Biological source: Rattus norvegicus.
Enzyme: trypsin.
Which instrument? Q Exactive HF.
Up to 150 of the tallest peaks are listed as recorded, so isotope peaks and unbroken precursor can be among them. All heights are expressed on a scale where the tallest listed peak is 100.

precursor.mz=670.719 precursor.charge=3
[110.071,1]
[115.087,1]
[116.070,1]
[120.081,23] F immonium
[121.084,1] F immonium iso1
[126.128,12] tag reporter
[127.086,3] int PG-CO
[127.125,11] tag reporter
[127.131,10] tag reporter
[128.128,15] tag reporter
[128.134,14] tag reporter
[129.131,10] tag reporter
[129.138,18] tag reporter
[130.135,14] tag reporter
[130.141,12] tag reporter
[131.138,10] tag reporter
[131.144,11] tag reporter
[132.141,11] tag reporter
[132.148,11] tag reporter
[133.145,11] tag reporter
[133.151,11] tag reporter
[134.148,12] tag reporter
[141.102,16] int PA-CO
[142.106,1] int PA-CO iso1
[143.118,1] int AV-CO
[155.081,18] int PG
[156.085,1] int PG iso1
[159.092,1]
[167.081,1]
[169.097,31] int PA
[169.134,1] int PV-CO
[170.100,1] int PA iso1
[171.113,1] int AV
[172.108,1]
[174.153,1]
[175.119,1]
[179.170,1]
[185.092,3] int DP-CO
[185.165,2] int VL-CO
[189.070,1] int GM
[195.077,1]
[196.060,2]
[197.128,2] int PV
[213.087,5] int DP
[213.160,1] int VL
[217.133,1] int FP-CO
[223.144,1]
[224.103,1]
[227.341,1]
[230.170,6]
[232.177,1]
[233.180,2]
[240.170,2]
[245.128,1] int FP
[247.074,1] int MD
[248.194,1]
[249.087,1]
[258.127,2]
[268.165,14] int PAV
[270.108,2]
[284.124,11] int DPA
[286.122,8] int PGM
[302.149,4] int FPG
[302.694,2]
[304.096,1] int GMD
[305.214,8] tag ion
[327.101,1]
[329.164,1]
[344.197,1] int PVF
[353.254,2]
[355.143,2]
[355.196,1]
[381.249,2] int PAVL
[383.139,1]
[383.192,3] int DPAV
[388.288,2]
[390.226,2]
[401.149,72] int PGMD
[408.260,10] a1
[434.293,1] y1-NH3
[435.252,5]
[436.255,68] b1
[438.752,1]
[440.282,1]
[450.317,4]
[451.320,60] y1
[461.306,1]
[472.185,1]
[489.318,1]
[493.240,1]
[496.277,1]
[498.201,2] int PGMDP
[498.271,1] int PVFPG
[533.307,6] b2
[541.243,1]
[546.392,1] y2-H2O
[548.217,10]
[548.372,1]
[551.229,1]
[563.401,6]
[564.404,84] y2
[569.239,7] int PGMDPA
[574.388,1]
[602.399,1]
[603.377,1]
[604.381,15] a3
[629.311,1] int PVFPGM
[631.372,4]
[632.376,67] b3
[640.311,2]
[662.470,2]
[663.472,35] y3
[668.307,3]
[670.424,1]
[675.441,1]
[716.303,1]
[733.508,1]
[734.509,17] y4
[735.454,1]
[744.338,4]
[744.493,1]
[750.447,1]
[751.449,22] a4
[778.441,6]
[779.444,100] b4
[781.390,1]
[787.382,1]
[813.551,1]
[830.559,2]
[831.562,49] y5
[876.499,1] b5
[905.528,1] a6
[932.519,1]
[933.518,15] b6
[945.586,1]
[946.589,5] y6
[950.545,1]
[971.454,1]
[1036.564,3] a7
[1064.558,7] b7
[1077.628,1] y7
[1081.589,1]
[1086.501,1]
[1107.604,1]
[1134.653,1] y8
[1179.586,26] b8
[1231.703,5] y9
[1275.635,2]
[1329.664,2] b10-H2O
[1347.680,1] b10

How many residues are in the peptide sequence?
The peptide has 13 residues.

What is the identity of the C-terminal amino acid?
Lysine, i.e. K.

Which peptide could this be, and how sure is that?
[+304.2071]-MPVFPGMDPAVLK[+304.2071]
Confidence: very strong, 99%